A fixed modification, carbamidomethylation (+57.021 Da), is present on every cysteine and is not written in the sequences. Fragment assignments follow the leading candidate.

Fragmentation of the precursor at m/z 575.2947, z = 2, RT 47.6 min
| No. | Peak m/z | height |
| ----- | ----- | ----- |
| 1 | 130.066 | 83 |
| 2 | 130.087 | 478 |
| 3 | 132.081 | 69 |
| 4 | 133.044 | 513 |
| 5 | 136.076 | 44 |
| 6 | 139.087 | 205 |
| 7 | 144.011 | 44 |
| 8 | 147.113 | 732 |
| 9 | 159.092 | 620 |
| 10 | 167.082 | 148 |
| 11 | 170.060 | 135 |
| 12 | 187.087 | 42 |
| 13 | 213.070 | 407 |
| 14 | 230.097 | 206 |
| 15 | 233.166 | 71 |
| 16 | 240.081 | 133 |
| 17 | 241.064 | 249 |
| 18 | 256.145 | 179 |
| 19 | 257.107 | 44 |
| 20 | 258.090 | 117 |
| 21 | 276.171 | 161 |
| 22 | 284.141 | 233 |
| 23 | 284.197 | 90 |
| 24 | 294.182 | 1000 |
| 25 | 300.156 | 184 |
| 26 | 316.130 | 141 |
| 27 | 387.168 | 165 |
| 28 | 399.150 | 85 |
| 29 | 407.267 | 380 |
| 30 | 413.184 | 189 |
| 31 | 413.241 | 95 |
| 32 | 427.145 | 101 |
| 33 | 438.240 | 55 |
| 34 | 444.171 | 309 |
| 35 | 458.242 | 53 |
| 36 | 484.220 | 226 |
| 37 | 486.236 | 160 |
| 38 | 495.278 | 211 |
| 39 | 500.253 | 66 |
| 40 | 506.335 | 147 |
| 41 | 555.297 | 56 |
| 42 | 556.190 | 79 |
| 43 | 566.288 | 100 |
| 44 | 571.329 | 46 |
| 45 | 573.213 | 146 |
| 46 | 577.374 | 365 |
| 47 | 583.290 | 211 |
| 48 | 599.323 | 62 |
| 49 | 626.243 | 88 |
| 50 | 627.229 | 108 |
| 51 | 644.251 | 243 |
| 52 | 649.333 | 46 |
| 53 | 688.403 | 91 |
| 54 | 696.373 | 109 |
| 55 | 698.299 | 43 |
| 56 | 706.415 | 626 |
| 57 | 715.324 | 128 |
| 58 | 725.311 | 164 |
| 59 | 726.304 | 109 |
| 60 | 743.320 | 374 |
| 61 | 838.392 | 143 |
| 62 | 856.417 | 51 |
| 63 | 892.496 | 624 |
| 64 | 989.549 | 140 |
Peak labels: y1 (147.11), y2 (294.18), y3 (407.27), y4 (506.34), y5 (577.37), y6 (706.42), y7 (892.50), y8 (989.55), y8^2 (495.28), b2 (258.09), b3 (444.17), b4 (573.21), b5 (644.25), b6 (743.32), y1-17 (130.09), y2-18 (276.17), y6-18 (688.40), y7-17^2 (438.24), b2-18 (240.08), b5-18 (626.24), b6-18 (725.31), b7-18 (838.39), a1 (133.04), a2 (230.10), a6 (715.32), prec-18^2 (566.29), PW-28 internal (256.15), PW internal (284.14), AVI internal (284.20), EAV internal (300.16), WE internal (316.13), WEA internal (387.17), PWE internal (413.18), EAVI internal (413.24), PWEA internal (484.22), WEAV internal (486.24), PWEAV internal (583.29), PWEAVI internal (696.37), W immonium (159.09)
Assignment: CPWEAVIFK - 99%
Mods: only the fixed ones
Formula: C55H80N12O13S
Calculated mass: 1148.5689 Da
Error: +5.2 ppm
Matched intensity: 81%
Bonds covered: 8 of 8
Organism: Mus musculus
Neutral mass: 1148.575 Da

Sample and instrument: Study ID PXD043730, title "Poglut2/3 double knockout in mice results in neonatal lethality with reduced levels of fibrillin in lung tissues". The sample was obtained from Mus musculus. Digestion of the proteins employed trypsin. Peptides were fragmented with HCD and the spectra were recorded on Q Exactive.